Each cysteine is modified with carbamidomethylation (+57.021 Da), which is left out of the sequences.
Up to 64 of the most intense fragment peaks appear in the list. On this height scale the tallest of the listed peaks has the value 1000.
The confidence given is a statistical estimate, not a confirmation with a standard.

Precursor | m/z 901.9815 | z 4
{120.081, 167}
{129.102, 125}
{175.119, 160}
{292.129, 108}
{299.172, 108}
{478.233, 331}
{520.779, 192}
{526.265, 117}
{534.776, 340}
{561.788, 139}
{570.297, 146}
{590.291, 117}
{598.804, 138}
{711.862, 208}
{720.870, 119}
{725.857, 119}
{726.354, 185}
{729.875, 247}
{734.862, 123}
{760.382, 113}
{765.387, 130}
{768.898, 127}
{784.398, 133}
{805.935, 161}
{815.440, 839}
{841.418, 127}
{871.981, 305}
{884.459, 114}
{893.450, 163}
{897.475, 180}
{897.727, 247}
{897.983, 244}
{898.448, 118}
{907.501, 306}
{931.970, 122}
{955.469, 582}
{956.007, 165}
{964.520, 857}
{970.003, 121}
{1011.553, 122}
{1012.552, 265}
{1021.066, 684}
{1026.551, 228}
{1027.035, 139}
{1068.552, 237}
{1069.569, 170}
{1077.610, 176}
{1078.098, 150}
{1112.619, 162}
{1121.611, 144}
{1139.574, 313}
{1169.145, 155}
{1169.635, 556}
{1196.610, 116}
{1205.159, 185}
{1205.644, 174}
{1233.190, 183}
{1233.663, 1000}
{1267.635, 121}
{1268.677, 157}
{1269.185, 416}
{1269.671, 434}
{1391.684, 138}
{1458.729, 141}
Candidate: TNDRPSIGNLAGAN[Ammonia-loss]SLLNALPEEVIQQTFNLRR (0.25); alternatively TNDRPSIGNLAGANSLLN[Ammonia-loss]ALPEEVIQQTFNLRR (0.10)
Localization is not certain.
Marked peaks (first sequence):
120.081,Imm-F
175.119,y1
299.172,int(NLA)
478.233,b9(2+)
526.265,b10-NH3(2+)
534.776,b10(2+)
561.788,b11-NH3(2+)
570.297,b11(2+)
590.291,b12-NH3(2+)
598.804,b12(2+)
726.354,b15(2+)
784.398,b7
815.440,y13(2+)
841.418,b8
871.981,y14(2+)
897.475,parent-H2O(4+)
897.727,parent-NH3(4+)
897.983,parent-NH3(4+) 13C
907.501,y15(2+)
931.970,b19(2+)
955.469,b9
956.007,y16-NH3(2+)
964.520,y16(2+)
1012.552,y17-NH3(2+)
1021.066,y17(2+)
1068.552,b10
1077.610,y18(2+)
1112.619,y19-NH3(2+)
1139.574,b11
1169.635,y20(2+)
1196.610,b12
1205.159,y21(2+)
1233.663,y22(2+)
1267.635,b13
1269.185,y23(2+)
1391.684,b27-NH3(2+)

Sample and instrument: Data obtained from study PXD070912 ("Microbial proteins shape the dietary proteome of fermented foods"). Bead-beating lysis in 5% SDS, S-Trap digestion with trypsin, 1 µg peptides on 75 cm PepMap C18 nanoLC, 140 min gradient, Orbitrap Exploris 480 DDA top-15. Recorded for this sample: material: tempeh; extract: SDS lysate, S-Trap tryptic peptides. Enzyme: trypsin. Fragmentation: HCD; instrument: Orbitrap Exploris 480.